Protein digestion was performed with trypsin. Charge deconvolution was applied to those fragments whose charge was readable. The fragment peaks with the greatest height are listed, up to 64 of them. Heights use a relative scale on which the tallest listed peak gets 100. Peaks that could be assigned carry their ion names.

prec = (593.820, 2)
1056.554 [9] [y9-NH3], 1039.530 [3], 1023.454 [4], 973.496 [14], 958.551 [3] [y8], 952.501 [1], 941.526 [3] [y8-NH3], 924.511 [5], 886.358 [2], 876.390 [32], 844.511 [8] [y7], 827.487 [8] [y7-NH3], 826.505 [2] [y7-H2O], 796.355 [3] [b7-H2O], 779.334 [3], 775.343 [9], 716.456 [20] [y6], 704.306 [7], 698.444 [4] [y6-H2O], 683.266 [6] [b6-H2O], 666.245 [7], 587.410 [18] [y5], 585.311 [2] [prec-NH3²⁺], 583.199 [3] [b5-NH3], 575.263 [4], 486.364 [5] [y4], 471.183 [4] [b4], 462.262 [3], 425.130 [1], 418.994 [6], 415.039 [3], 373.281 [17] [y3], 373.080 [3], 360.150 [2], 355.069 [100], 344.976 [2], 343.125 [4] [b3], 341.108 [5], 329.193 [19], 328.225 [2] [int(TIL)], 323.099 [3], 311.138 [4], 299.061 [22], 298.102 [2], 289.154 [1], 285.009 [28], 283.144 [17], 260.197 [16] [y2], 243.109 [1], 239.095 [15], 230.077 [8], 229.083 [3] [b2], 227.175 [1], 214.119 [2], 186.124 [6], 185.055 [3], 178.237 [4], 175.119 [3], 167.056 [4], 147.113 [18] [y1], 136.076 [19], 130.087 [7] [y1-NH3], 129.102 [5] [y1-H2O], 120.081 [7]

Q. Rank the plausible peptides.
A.
1. [+42.0106]-ADNQETILLK, probability 99%

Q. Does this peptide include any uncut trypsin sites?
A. No.